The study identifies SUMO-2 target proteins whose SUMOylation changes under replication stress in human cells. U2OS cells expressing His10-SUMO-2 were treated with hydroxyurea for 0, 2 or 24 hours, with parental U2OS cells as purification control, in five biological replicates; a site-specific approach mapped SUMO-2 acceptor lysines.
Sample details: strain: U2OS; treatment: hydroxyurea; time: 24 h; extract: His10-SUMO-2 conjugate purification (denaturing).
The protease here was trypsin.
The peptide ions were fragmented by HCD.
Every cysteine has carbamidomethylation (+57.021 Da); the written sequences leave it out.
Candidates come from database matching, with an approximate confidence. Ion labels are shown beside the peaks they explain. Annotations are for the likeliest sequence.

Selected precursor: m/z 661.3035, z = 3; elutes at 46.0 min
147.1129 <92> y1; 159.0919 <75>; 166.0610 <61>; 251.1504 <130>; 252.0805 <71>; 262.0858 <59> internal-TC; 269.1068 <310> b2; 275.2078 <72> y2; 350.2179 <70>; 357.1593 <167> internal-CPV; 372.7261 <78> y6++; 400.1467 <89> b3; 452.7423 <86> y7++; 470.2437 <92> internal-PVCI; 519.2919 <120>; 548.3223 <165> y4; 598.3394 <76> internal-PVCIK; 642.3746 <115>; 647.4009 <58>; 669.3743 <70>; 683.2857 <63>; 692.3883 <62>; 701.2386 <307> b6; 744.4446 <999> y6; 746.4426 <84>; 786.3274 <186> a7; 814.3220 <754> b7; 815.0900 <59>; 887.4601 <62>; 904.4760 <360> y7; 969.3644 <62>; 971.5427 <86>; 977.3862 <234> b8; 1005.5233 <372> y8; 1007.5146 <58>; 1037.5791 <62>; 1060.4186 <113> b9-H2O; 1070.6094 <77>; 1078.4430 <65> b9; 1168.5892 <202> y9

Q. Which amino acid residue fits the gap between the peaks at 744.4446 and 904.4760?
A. The match is cysteine (C) with carbamidomethylation: gap 160.0314, residue mass 160.0306.

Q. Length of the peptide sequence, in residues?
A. It has 16 residues.

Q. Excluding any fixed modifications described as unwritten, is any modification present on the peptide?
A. No reportable modification.

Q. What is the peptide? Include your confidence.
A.
  MHMEDGIYTCPVCIKK (99%)

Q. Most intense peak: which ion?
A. m/z 744.4446 corresponds to y6, i.e. the last 6 residues (PVCIKK), charge 1+.

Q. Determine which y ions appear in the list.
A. y1, y2, y4, y6, y7, y8 and y9.